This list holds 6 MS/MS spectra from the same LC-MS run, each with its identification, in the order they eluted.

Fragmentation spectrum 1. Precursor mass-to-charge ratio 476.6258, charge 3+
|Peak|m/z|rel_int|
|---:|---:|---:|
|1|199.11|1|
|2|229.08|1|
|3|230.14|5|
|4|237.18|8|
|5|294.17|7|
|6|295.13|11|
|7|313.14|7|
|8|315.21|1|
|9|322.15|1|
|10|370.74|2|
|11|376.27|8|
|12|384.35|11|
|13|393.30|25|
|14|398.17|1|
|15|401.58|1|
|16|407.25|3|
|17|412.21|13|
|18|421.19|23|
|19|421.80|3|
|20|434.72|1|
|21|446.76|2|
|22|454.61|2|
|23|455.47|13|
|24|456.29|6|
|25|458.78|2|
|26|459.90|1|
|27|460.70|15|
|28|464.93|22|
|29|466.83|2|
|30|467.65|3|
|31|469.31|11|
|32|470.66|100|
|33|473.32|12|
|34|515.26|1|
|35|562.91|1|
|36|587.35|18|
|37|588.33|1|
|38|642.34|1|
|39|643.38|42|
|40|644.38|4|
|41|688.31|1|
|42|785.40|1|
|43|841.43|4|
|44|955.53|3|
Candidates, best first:
1. (tmt)-IATQPTNPK(tmt)	confident
Precursor mass error: +0.4 ppm | Matched intensity: 73% | Protein match: Mitogen-activated protein kinase kinase kinase 2 (MAP3K2, Q9Y2U5) | Position in protein: 573-581 | Measured neutral mass: 1426.856 Da | Order not fixed by the main ion series: I1-Q4, P5-T6
Fragment ions:
mz,ion
237.18,y2²⁺
294.17,y3²⁺
313.14,b4-H2O²⁺
376.27,y1
384.35,y5-H2O²⁺
393.30,y5²⁺
412.21,b6-H2O²⁺
421.19,b6²⁺
469.31,b7-H2O²⁺
470.66,precursor-H2O³⁺
473.32,y2
587.35,y3
588.33,y3+i
643.38,b4
644.38,b4+i
841.43,b6
955.53,b7

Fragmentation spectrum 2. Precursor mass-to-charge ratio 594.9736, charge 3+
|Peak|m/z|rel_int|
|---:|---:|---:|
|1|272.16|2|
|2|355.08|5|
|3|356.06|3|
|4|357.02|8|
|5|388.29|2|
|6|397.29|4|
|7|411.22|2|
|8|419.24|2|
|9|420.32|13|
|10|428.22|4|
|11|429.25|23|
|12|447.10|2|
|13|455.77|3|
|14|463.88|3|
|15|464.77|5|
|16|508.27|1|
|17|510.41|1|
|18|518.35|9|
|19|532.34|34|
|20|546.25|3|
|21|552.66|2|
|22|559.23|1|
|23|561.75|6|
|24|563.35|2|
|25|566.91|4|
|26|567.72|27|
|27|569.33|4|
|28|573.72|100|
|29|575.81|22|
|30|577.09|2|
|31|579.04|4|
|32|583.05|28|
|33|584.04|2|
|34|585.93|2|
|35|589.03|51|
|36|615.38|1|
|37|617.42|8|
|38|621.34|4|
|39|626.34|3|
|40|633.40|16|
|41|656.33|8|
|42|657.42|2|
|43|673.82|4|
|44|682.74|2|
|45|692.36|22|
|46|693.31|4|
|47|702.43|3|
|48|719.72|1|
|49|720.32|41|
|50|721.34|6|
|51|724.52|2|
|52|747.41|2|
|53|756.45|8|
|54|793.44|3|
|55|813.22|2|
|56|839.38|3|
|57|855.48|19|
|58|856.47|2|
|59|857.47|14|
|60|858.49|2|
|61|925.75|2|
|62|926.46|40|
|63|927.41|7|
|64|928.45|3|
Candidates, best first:
1. (tmt)-DYIAYAHSTIM(ox)PR	confident
Precursor mass error: +0.9 ppm | Matched intensity: 53% | Protein match: DNA replication licensing factor MCM4 (MCM4, P33991) | Position in protein: 689-701 | Measured neutral mass: 1781.899 Da | Order not fixed by the main ion series: D1-Y2, H7-S8, P12-R13
Fragment ions:
mz,ion
272.16,y2
419.24,y3
429.25,y7²⁺
463.88,b6²⁺
464.77,y8²⁺
508.27,b2
532.34,y4
546.25,y9²⁺
575.81,b8²⁺
589.03,precursor-H2O³⁺
621.34,b3
626.34,b9²⁺
633.40,y5
692.36,b4
693.31,b4+i
720.32,y6 or y12²⁺
756.45,b11²⁺
855.48,b5
856.47,b5+i
857.47,y7
858.49,y7+i
926.46,b6
927.41,b6+i

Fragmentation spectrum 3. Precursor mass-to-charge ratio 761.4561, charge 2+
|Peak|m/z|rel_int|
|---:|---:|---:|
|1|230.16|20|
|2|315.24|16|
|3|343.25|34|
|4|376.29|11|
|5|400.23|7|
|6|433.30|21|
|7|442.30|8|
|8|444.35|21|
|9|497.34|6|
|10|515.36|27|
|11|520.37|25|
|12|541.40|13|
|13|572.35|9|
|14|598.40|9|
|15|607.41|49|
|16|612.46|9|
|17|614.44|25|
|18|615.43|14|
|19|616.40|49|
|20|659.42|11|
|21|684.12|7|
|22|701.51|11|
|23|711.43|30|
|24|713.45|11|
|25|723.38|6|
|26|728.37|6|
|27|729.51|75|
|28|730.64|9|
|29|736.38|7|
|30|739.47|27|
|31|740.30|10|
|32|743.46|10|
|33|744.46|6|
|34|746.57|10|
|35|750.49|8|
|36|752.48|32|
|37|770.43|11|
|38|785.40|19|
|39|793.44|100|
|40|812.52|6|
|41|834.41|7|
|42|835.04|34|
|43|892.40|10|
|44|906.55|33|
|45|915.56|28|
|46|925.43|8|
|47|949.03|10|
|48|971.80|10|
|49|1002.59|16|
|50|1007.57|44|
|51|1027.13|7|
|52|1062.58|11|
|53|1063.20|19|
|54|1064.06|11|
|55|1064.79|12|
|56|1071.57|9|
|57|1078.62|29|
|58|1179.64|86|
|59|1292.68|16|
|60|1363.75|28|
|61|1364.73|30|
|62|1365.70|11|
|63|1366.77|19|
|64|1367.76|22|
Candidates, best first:
1. (tmt)-ITATIWSSGK(tmt)	confident
Precursor mass error: +0.5 ppm | Matched intensity: 59% | Protein match: TATA box-binding protein-like 1 (TBPL1, P62380) | Position in protein: 56-65 | Measured neutral mass: 1520.898 Da | Order not fixed by the main ion series: none
Fragment ions:
mz,ion
315.24,a1
343.25,b1
376.29,y1
433.30,y2
444.35,b2
497.34,b3-H2O
515.36,b3
520.37,y3
598.40,b4-H2O
607.41,y4
616.40,b4
701.51,a5
711.43,b5-H2O
729.51,b5
730.64,b5+i
752.48,precursor-H2O²⁺
793.44,y5
906.55,y6
915.56,b6
1002.59,b7
1007.57,y7
1071.57,b8-H2O
1078.62,y8
1179.64,y9

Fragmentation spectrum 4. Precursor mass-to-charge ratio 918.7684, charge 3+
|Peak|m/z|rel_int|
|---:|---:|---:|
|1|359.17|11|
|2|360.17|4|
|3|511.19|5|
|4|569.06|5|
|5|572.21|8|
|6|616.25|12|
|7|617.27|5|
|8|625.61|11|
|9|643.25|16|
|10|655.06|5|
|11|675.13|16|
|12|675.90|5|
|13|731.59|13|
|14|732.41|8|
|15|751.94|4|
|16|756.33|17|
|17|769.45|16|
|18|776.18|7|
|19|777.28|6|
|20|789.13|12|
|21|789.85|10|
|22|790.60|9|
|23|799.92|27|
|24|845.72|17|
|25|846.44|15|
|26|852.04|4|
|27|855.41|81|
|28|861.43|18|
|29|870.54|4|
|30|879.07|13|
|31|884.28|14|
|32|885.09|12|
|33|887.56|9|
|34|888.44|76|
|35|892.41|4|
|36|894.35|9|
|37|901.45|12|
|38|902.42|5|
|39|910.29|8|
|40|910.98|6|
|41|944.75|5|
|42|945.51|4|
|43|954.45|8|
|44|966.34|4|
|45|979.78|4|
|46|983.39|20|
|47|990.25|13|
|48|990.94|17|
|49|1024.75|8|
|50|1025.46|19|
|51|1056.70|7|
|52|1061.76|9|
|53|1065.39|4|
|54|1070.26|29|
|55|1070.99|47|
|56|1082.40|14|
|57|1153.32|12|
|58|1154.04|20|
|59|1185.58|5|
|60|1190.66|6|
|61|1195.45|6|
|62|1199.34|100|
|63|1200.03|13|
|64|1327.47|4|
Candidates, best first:
1. (tmt)-SYAPHVDHIVLDLEC(cam)C(cam)PC(cam)PSVG	confident
Precursor mass error: +0.7 ppm | Matched intensity: 20% | Protein match: tRNA wybutosine-synthesizing protein 2 homolog (TRMT12, Q53H54) | Position in protein: 427-448 | Measured neutral mass: 2753.283 Da | Order not fixed by the main ion series: S1-V6, D7-H8, P17-C18, P19-G22
Fragment ions:
mz,ion
359.17,y4
360.17,y4+i
569.06,b8²⁺
616.25,y6
617.27,y6+i
625.61,b9²⁺
675.13,b10²⁺
731.59,b11²⁺
776.18,y7
789.13,b12²⁺
845.72,b13²⁺
884.28,b6
910.29,b14²⁺
990.25,b15²⁺
1065.39,y9
1070.26,b16²⁺

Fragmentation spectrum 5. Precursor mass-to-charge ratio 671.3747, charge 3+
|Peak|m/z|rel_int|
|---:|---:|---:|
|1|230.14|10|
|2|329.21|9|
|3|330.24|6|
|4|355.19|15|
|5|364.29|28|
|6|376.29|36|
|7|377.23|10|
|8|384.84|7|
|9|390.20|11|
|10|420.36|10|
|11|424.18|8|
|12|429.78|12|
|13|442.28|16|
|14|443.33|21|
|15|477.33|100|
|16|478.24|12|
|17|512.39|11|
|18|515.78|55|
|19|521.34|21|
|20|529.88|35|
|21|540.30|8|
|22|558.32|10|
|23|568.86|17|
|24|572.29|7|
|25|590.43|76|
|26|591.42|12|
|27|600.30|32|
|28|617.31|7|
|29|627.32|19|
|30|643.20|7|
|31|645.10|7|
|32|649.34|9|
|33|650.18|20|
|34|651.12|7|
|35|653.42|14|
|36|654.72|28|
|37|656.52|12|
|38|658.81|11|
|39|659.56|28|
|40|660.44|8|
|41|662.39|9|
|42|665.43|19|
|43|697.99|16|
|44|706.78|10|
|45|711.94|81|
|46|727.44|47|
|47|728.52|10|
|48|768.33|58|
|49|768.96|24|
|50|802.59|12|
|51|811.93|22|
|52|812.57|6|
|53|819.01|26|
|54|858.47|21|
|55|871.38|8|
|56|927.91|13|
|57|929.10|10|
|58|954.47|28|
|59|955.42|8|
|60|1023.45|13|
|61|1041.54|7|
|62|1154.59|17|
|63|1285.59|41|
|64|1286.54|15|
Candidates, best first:
1. (tmt)-C(cam)PLPAADSLMHLTK(tmt)	confident
Precursor mass error: +1.1 ppm | Matched intensity: 68% | Protein match: Pre-mRNA-processing factor 17 (CDC40, O60508) | Position in protein: 29-42 | Measured neutral mass: 2011.102 Da | Order not fixed by the main ion series: P2-L3
Fragment ions:
mz,ion
364.29,y4²⁺
376.29,y1
377.23,y1+i
384.84,b5²⁺
390.20,b1
420.36,b6²⁺
429.78,y5²⁺
477.33,y2
478.24,y2+i
512.39,b8-H2O²⁺
529.88,y7²⁺
568.86,b9-H2O²⁺
590.43,y3
591.42,y3+i
600.30,b3
643.20,b10²⁺
649.34,y10-H2O²⁺
658.81,y10²⁺
665.43,precursor-H2O³⁺
697.99,y11-H2O²⁺
706.78,y11²⁺
711.94,b11²⁺
727.44,y4
728.52,y4+i
768.33,b12²⁺ or b5
811.93,y13²⁺
819.01,b13²⁺
858.47,y5
954.47,b7
955.42,b7+i
1023.45,b8-H2O
1041.54,b8
1154.59,b9
1285.59,b10
1286.54,b10+i

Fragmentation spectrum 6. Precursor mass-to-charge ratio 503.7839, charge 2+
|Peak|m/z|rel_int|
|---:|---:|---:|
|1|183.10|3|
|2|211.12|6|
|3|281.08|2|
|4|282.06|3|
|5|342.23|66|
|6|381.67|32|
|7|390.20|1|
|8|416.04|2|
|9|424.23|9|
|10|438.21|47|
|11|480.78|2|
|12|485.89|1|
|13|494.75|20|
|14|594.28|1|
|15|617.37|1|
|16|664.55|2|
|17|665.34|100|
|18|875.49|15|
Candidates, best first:
1. (tmt)-C(cam)FGAPLI	confident
Precursor mass error: +1.2 ppm | Matched intensity: 65% | Protein match: DENN domain-containing protein 4C (DENND4C, Q5VZ89) | Position in protein: 1903-1909 | Measured neutral mass: 1005.553 Da | Order not fixed by the main ion series: F2-G3, P5-L6
Fragment ions:
mz,ion
342.23,y3
390.20,b1
494.75,precursor-H2O²⁺
594.28,b3
617.37,y6
665.34,b4
875.49,b6

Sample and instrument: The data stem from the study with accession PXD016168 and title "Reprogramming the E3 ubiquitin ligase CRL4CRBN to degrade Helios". Organism(s): Homo sapiens. Sample details: run type: fraction series; strain: Jurkat; material: cells; health: T-cell acute lymphoblastic leukemia cell line; time: 4 hours; tmt channels: vehicle (DMSO) x3, ALV1 1 µM, ALV2 1 µM; fraction: 2. Proteins were proteolysed with trypsin. Peptides were fragmented with CID and the spectra were recorded on Orbitrap Fusion Lumos. The fragment scans are low resolution (about ±0.5 m/z).